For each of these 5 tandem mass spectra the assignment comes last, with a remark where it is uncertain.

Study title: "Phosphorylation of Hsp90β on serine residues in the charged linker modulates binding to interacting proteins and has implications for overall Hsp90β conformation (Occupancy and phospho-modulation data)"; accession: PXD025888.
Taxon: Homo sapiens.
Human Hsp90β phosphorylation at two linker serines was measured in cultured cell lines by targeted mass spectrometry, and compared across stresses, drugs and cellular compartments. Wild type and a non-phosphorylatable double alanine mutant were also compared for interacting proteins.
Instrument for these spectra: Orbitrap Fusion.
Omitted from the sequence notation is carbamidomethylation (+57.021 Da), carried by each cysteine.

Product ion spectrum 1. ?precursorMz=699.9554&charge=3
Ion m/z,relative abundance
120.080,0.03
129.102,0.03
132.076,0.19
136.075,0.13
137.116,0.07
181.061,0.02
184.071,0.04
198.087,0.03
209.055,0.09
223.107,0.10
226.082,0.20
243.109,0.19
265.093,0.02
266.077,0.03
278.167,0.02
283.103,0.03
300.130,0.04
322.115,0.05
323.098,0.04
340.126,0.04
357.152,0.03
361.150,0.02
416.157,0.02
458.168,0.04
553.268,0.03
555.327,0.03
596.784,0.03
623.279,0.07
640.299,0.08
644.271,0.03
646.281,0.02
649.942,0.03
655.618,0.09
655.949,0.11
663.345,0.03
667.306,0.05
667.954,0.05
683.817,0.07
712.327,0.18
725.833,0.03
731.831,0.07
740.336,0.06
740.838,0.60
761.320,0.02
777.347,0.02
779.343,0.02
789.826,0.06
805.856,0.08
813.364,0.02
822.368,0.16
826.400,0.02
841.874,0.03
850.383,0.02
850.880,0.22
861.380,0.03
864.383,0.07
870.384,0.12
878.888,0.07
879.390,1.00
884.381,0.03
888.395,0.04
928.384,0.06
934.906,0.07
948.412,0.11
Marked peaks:
Imm-F 120.080
Imm-Y 136.075
b2-NH3 226.082
b2 243.109
y4^2+ 278.167
b3-NH3 283.103
b3 300.130
b4-NH3 340.126
b4 357.152
y10-H3PO4^2+ 553.268
y4 555.327
y11-H3PO4^2+ 596.784
y12-H3PO4^2+ 640.299
y13-H3PO4^2+ 683.817
y14-H3PO4^2+ 712.327
y15-H3PO4^2+ 740.838
y14^2+ 761.320
y6 779.343
y15^2+ 789.826
y16-H3PO4^2+ 822.368
y17-H3PO4^2+ 850.880
y18-H3PO4^2+ 879.390
y18^2+ 928.384
Possible identities:
  NQGGYGGSSSSSSYGS(ph)GR(+10)R(+10)F (prob. 0.50)
  NQGGYGGSSSS(ph)SSYGSGR(+10)R(+10)F (prob. 0.15)
  NQGGYGGSSSSS(ph)SYGSGR(+10)R(+10)F (prob. 0.15)
  NQGGYGGSSSSSS(ph)YGSGR(+10)R(+10)F (prob. 0.15)
Measured neutral mass: 2096.844 Da

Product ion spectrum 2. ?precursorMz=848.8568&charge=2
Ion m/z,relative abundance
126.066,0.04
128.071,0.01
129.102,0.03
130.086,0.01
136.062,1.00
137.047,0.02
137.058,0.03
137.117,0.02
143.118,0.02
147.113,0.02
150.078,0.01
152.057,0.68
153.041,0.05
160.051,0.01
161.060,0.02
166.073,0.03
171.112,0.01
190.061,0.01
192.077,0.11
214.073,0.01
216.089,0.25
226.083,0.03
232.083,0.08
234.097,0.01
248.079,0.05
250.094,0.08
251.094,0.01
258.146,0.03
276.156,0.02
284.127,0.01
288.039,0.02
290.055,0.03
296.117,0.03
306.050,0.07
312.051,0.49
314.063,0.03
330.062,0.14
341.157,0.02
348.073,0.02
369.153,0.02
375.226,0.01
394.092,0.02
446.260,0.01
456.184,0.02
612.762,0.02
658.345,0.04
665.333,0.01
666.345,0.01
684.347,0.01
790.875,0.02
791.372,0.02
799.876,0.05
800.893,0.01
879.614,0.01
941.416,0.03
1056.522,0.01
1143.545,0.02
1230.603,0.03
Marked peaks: no ion series assigned
Possible identities: none found
Measured neutral mass: 1695.699 Da

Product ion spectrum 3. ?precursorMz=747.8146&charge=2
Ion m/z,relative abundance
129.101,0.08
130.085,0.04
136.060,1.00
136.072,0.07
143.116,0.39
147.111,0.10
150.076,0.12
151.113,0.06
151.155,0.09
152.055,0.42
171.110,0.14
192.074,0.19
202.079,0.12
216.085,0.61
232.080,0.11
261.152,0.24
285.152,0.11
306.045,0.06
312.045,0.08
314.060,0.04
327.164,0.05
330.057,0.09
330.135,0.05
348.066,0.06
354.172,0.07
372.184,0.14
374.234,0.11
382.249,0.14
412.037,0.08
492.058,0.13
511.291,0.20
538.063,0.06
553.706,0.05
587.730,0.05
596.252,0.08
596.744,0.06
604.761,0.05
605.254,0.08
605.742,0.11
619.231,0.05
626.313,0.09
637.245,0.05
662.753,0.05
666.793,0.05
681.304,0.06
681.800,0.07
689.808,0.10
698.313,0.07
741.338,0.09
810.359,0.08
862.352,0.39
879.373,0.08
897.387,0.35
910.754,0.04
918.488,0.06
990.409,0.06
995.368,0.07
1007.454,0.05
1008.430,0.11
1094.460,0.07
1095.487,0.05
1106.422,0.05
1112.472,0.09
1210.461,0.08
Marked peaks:
y1-H2O 129.101
y1-NH3 130.085
a2 143.116
y1 147.111
b2 171.110
y2 261.152
b3 285.152
internal NSQ 330.135
b4-H2O 354.172
b4 372.184
y3 374.234
y4 511.291
y9-NH3^2+ 553.706
y5 626.313
y11^2+ 662.753
y6 741.338
y7-H3PO4 810.359
y8-H3PO4 897.387
y8 995.368
y10-H3PO4 1112.472
y10 1210.461
Possible identities:
  GLNSQSS(ph)DDHLNK (prob. 0.75)
  GLNSQS(ph)SDDHLNK (prob. 0.20)
Measured neutral mass: 1493.615 Da

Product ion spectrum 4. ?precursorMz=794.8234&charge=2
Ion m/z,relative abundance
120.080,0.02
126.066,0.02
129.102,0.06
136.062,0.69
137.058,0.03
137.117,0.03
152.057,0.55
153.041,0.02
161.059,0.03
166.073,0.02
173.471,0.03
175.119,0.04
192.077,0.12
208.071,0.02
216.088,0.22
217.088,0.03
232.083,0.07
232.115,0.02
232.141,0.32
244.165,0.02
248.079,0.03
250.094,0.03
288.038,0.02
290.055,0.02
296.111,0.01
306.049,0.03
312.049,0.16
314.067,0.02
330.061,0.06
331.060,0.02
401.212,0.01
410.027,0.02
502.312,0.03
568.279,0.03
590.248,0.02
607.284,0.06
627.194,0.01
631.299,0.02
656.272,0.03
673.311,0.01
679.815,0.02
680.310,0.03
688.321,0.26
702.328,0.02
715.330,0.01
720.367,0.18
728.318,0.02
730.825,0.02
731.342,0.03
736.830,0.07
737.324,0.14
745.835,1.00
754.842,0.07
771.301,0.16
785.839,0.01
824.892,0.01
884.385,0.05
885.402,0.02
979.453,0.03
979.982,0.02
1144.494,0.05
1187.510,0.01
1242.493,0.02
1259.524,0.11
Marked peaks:
y1 175.119
y2 232.141
y10^2+ 568.279
y5 607.284
y12-H3PO4^2+ 631.299
b7-H3PO4 656.272
y13-H3PO4^2+ 688.321
y6 720.367
precursor-H3PO4^2+ 745.835
b8-H3PO4 771.301
b9-H3PO4 884.385
b9-H3PO4 isotope 885.402
y9 979.453
b11-H3PO4 1144.494
b11 1242.493
b12-H3PO4 1259.524
Possible identities:
  DNGS(ph)RSGDLPYDGR (prob. 0.98)
Bonds covered: 7 of 13
Measured neutral mass: 1587.632 Da

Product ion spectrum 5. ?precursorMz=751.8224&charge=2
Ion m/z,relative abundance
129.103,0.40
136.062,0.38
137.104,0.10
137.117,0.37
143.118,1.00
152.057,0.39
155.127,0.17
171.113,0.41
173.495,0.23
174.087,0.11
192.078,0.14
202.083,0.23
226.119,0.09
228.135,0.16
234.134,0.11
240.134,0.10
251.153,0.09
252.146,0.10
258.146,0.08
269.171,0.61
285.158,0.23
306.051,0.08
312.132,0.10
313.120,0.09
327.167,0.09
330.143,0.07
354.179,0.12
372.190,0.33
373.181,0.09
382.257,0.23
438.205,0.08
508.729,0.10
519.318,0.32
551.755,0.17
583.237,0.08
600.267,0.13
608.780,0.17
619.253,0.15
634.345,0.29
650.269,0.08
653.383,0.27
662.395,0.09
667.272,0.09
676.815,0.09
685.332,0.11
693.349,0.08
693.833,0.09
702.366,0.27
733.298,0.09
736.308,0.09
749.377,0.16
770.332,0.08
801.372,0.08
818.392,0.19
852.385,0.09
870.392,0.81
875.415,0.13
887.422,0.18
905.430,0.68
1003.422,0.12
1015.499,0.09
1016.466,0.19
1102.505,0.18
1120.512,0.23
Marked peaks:
y1-H2O 137.117
a2 143.118
y1 155.127
b2 171.113
internal NS-CO 174.087
internal NS 202.083
internal LN 228.135
internal HL 251.153
y2-NH3 252.146
y2 269.171
b3 285.158
internal NSQ-H2O 312.132
internal NSQ 330.143
b4-H2O 354.179
b4 372.190
y3 382.257
y4 519.318
y5 634.345
y6 749.377
y7-H3PO4 818.392
y8-H3PO4 905.430
y8 1003.422
y10-H3PO4 1120.512
Possible identities:
  GLNSQSS(ph)DDHLNK(+8) (prob. 0.90)
  GLNSQS(ph)SDDHLNK(+8) (prob. 0.10)
Bonds covered: 10 of 12
Measured neutral mass: 1501.630 Da